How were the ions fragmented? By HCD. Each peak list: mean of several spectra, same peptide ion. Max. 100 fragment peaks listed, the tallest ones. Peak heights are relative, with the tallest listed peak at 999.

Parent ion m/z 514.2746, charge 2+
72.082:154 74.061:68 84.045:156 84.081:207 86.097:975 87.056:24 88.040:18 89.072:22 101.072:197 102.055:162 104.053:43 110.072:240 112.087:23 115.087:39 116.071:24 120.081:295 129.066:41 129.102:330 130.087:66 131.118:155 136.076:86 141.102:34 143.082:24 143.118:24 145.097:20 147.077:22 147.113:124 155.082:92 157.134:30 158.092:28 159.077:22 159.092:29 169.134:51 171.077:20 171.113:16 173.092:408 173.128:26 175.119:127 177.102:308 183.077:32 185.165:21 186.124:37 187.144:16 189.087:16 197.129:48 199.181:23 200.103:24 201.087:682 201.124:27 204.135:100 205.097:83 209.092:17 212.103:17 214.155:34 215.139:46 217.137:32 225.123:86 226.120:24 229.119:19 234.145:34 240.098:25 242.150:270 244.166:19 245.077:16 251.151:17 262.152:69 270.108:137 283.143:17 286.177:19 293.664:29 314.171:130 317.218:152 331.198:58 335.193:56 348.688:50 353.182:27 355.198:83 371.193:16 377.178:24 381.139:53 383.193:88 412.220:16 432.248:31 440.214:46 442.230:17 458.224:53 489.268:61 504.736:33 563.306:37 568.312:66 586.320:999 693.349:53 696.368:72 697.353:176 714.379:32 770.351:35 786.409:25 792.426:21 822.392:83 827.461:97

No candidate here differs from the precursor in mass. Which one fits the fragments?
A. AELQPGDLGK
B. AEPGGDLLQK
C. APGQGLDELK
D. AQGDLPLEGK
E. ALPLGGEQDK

Final answer: A, AELQPGDLGK.

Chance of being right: 0.99
Annotated peaks:
84.045  imm E-H2O
84.081  imm K-NH3
86.097  imm L/I
88.040  imm D
101.072  imm Q
102.055  imm E
129.102  y1-H2O
130.087  y1-NH3
143.118  internal LG-CO
147.113  y1
155.082  internal PG
171.113  internal LG
173.092  a2
183.077  b2-H2O
186.124  y2-H2O
201.087  b2
201.124  internal DL-CO
204.135  y2
214.155  internal LQ-CO
226.120  internal QP
229.119  internal DL
242.150  internal LQ
270.108  internal PGD
283.143  internal QPG
286.177  a3
293.664  y6²⁺
314.171  b3
317.218  y3
348.688  y7-H2O²⁺
353.182  internal ELQ-H2O
371.193  internal ELQ
383.193  internal PGDL
432.248  y4
440.214  internal PGDLG
442.230  b4
489.268  y5
568.312  y6-H2O
586.320  y6
696.368  y7-H2O
697.353  y7-NH3
714.379  y7
827.461  y8